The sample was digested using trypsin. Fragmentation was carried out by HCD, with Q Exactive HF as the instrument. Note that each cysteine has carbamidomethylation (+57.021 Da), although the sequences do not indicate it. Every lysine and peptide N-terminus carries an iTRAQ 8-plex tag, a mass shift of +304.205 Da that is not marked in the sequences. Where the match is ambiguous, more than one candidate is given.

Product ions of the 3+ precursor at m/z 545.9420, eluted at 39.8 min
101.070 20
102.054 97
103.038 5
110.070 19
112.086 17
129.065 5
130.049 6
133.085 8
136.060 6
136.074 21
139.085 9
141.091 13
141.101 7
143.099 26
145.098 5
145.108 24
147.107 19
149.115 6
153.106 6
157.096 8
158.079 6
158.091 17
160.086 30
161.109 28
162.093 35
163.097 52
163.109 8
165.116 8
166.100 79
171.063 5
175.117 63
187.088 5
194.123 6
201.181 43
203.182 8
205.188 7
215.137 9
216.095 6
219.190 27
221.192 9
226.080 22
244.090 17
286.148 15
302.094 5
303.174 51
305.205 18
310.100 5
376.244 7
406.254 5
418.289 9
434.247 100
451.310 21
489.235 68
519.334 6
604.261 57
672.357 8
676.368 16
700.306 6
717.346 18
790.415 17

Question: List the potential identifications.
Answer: ELENELDGEQR
ID confidence: 99%
Other candidates: nothing close

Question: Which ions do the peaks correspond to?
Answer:
y1: 175.117
y2: 303.174
y4: 489.235
y5: 604.261
y6: 717.346
b1: 434.247
b3: 676.368
b4: 790.415
y1-17: 158.091
y2-17: 286.148
a1: 406.254
a2: 519.334
internal DGE: 302.094
immonium Q: 101.070
immonium E: 102.054
immonium R-17: 112.086

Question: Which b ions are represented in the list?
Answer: b1, b3 and b4.

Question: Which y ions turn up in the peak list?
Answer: y1, y2, y4, y5 and y6.